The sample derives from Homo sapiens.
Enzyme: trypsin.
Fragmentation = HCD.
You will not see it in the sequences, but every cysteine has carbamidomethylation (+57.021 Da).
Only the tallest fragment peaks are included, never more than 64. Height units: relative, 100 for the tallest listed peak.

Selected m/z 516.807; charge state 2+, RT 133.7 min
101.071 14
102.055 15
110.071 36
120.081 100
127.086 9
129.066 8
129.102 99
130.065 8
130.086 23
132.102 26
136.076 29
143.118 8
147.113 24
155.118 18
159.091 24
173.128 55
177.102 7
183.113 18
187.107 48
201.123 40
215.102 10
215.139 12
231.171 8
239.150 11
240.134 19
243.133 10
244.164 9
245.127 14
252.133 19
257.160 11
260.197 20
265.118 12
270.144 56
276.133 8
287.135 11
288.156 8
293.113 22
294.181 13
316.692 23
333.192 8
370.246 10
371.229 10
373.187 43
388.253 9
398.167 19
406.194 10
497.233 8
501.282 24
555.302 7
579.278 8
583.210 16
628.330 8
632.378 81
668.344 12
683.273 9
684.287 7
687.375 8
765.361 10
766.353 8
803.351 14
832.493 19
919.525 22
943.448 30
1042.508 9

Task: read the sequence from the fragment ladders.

The precursor has m/z 516.807 and charge 2+, which gives a neutral mass of 1031.599 Da.

Reading from the C-terminal end, the y series starts at water plus a proton (19.018):
y1 132.102: +113.084 = L/I
y2 260.197: +128.095 = K
y3 388.253: +128.056 = Q
y5 632.378: +244.125 = perhaps F + P, or L/I + M (order unknown)
y7 832.493: +200.115 = perhaps L/I + S, or T + V (order unknown)
y8 919.525: +87.032 = S
From: last y ion; to: whole peptide (MH+); difference: 113.08 = L/I

b series, N-terminal residue first, counted from a proton (1.007):
b2 201.123: +200.116 = perhaps L/I + S, or T + V (order unknown)
b3 288.156: +87.033 = S

Given the precursor mass, the b ion at 288.156 and the y ion at 632.378 break bonds that are 113.08 apart: L/I

Reading, N- to C-terminus: LSSL[244.125]QKL (unresolved stretches are given as masses). I and L are not distinguished.

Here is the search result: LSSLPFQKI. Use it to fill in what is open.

- PF: calculated 244.121, observed 244.125
Its calculated mass is 1031.602 Da, and the precursor gives 1031.599.

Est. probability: 99%
Fragment annotation:
immonium Q 101.071
immonium F 120.081
y1 132.102
a2 173.128
b2-H2O 183.113
b2 201.123
y2 260.197
b3-H2O 270.144
b3 288.156
y5²⁺ 316.692
y3-H2O 370.246
y3-NH3 371.229
int. PFQ 373.187
y3 388.253
int. PFQK 501.282
y5 632.378
y7 832.493
y8 919.525